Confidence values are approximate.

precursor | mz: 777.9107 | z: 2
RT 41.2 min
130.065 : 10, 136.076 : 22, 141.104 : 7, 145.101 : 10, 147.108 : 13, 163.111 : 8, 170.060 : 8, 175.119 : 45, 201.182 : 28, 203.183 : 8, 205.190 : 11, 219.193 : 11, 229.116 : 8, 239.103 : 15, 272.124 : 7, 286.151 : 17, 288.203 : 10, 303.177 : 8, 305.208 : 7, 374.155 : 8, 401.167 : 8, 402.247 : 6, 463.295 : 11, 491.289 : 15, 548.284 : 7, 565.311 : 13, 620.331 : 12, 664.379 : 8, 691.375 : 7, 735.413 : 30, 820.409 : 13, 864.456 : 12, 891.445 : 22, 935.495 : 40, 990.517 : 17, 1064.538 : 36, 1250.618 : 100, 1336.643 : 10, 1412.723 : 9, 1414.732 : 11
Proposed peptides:
#1 (itraq8)-WEAEAVYVQR: 0.99
Modified residues: an iTRAQ 8-plex tag on the N-terminus; Molecular formula: C64[13C]7H107N18[15N]O20; Mass error: -4.9 ppm; Explained intensity: 55%; Bond coverage: 9 of 9
Assigned peaks:
  175.119 y1+
  303.177 y2+
  402.247 y3+
  565.311 y4+
  664.379 y5+
  735.413 y6+
  864.456 y7+
  935.495 y8+
  1064.538 y9+
  491.289 b1+
  620.331 b2+
  691.375 b3+
  820.409 b4+
  891.445 b5+
  990.517 b6+
  286.151 y2-NH3+
  548.284 y4-NH3+
  463.295 a1+
  272.124 internal AEA
  401.167 internal EAEA
  136.076 immonium Y

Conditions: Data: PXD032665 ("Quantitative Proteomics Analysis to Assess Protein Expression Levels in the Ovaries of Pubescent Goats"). Taxonomy: Capra hircus. Sample conditions: strain: Anhui white goat; material: ovary; itraq mix: prepubertal and pubertal ovaries. Protein cleavage by trypsin. Spectra were acquired on Q Exactive HF.